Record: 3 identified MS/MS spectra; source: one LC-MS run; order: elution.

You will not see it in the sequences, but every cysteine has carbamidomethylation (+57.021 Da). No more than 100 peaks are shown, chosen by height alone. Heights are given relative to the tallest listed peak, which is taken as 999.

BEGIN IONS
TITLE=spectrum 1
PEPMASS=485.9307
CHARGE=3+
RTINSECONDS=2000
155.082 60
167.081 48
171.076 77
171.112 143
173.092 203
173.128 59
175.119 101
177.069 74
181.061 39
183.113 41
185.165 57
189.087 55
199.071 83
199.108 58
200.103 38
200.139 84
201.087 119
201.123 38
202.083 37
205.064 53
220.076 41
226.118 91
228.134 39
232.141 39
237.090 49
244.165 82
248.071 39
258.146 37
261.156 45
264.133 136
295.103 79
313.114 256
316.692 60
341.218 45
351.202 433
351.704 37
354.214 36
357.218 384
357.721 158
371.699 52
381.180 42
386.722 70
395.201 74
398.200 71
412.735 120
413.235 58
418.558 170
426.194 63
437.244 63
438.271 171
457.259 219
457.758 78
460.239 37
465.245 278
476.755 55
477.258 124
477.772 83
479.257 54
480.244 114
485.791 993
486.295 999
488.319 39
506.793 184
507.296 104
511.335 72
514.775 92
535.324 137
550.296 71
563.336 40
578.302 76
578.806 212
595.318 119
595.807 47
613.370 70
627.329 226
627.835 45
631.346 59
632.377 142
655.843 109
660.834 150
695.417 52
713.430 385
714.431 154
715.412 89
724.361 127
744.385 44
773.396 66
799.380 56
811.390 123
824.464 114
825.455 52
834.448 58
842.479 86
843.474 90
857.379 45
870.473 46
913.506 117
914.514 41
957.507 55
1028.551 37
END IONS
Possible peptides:
* ESNLVAEPQKVNK: high
Modified residues: none; Calculated mass: 1454.7729 Da; Share of listed intensity explained: 25%; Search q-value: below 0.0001; Species: Cricetulus griseus; Measured neutral mass: 1454.770 Da; Order not shown by the fragments: E1-N3, P8-Q9, K10-V11, N12-K13
Marked peaks:
189.087: a2
199.071: b2-H2O
261.156: y2
313.114: b3-H2O
354.214: PQK internal
357.218: y6^2+
357.721: y6^2+ isotope
412.735: y7-H2O^2+
413.235: y7-H2O^2+ isotope
426.194: b4-H2O
457.259: y8^2+
457.758: y8^2+ isotope
488.319: y4
506.793: y9^2+
507.296: y9^2+ isotope
563.336: y10^2+
713.430: y6
714.431: y6 isotope
824.464: y7-H2O
842.479: y7
913.506: y8
914.514: y8 isotope

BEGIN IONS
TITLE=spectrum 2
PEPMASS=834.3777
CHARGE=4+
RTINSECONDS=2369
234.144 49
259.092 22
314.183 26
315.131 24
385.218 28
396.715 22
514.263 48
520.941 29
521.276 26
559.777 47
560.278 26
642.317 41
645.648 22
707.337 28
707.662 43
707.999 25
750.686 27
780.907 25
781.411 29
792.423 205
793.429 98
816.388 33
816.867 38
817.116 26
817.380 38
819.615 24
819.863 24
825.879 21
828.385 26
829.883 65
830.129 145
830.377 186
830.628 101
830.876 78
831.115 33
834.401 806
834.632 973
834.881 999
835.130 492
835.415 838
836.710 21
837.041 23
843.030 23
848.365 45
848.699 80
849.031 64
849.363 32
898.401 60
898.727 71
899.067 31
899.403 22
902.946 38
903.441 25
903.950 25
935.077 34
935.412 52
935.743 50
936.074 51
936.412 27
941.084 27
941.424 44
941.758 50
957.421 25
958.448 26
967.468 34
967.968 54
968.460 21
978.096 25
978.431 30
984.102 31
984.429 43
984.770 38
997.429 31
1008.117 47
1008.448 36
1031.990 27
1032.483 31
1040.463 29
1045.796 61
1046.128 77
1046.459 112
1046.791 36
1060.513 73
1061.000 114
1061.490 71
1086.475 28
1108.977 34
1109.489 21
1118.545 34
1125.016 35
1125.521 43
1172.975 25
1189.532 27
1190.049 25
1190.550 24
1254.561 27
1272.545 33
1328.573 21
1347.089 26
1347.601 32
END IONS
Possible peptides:
* AKNAEQGEEEEGEEEDGRTKPNDPYANLSK: high
Modified residues: none; Calculated mass: 3333.4869 Da; Share of listed intensity explained: 38%; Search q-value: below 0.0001; Species: Cricetulus griseus; Measured neutral mass: 3333.482 Da; Order not shown by the fragments: A1-K2, G7-E8, E15-D16, G17-K20, P21-D23, P24-Y25, A26-L28, S29-K30
Marked peaks:
234.144: y2
259.092: EE internal
314.183: b3
315.131: NAE internal
385.218: b4
396.715: y7^2+
514.263: b5
520.941: y14^3+
521.276: y14^3+ isotope
559.777: y10^2+
560.278: y10^2+ isotope
642.317: b6
707.337: y19^3+
780.907: y14^2+
781.411: y14^2+ isotope
792.423: y7
793.429: y7 isotope
828.385: b8
829.883: prec-H2O^4+
830.129: prec-NH3^4+
830.377: prec-NH3^4+ isotope
830.628: prec-NH3^4+ 2nd isotope
830.876: prec-NH3^4+ 3rd isotope
848.365: b23^3+
848.699: b23^3+ isotope
849.031: b23^3+ 2nd isotope
849.363: b23^3+ 3rd isotope
898.401: y24^3+
898.727: y24^3+ isotope
899.067: y24^3+ 2nd isotope
899.403: y24^3+ 3rd isotope
902.946: y16^2+
903.441: y16^2+ isotope
903.950: y16^2+ 2nd isotope
935.077: b25^3+
935.412: b25^3+ isotope
935.743: b25^3+ 2nd isotope
936.074: b25^3+ 3rd isotope
941.084: y25^3+
941.424: y25^3+ isotope
941.758: y25^3+ 2nd isotope
957.421: b9
958.448: y17-H2O^2+
967.468: y17^2+
967.968: y17^2+ isotope
984.102: y26^3+
984.429: y26^3+ isotope
984.770: y26^3+ 2nd isotope
1031.990: y18^2+
1032.483: y18^2+ isotope
1045.796: y28^3+
1046.128: y28^3+ isotope
1046.459: y28^3+ 2nd isotope
1046.791: y28^3+ 3rd isotope
1060.513: y19^2+
1086.475: b10
1108.977: b20^2+
1109.489: b20^2+ isotope
1118.545: y10
1125.016: y20^2+
1125.521: y20^2+ isotope
1189.532: y21^2+
1272.545: b12
1347.089: y24^2+
1347.601: y24^2+ isotope

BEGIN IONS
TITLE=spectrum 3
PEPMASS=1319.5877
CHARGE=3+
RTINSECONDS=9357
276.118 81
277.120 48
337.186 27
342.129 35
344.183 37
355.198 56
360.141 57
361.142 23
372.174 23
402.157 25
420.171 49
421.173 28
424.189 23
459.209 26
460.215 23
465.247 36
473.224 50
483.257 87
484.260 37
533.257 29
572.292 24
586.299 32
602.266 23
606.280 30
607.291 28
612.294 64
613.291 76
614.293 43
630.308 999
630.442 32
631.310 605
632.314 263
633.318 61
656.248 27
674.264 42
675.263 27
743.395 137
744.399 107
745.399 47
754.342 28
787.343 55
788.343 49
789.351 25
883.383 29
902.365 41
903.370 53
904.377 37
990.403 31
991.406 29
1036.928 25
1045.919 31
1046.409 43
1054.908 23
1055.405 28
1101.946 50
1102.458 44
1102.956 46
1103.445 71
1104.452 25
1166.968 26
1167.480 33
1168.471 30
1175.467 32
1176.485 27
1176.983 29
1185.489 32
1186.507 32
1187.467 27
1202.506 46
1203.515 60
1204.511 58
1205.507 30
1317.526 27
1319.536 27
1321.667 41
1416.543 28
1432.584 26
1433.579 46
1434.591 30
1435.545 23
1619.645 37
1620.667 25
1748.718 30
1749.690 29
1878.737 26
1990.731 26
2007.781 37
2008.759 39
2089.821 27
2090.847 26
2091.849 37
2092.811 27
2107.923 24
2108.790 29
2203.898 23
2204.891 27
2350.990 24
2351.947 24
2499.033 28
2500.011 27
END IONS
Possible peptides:
* GGVDTDELDSNVDDWEEETIEFFVTEEIIPLGSQE: fairly high
Modified residues: none; Calculated mass: 3955.7535 Da; Share of listed intensity explained: 67%; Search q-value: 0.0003; Measured neutral mass: 3955.741 Da; Order not shown by the fragments: G1-E7, S10-N11, W15-I28, G32-S33, Q34-E35
Marked peaks:
276.118: y2
342.129: EET-H2O internal
344.183: ETI internal
355.198: PLGS internal
360.141: EET internal
361.142: EET internal isotope
372.174: EEI internal
402.157: y4-H2O
420.171: y4
421.173: y4 isotope
459.209: TDEL internal
473.224: EETI internal
483.257: PLGSQ internal
484.260: PLGSQ internal isotope
533.257: y5
612.294: y6-H2O
613.291: y6-NH3
614.293: y6-NH3 isotope
630.308: y6
631.310: y6 isotope
632.314: y6 2nd isotope
633.318: y6 3rd isotope
656.248: b7-H2O
674.264: b7
675.263: b7 isotope
743.395: y7
744.399: y7 isotope
745.399: y7 2nd isotope
787.343: b8
788.343: b8 isotope
789.351: b8 2nd isotope
902.365: b9
1103.445: b11
1104.452: b11 isotope
1185.489: b12-NH3
1202.506: b12
1203.515: b12 isotope
1204.511: b12 2nd isotope
1205.507: b12 3rd isotope
1317.526: b13
1432.584: b14
2089.821: b19-NH3

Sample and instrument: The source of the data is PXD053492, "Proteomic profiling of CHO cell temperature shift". The analysed material came from Cricetulus griseus. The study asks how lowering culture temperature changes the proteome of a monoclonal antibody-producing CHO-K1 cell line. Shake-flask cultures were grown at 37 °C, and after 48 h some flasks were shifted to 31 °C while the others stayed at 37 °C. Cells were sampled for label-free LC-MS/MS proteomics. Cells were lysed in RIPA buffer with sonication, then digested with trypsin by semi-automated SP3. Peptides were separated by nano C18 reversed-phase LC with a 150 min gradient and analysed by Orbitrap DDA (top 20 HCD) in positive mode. Sample details: strain: CHO-K1 (monoclonal antibody producing); material: cells; medium: SFM-II; treatment: 37 °C (no shift). Proteins were digested with trypsin. Measured on Orbitrap Eclipse (HCD).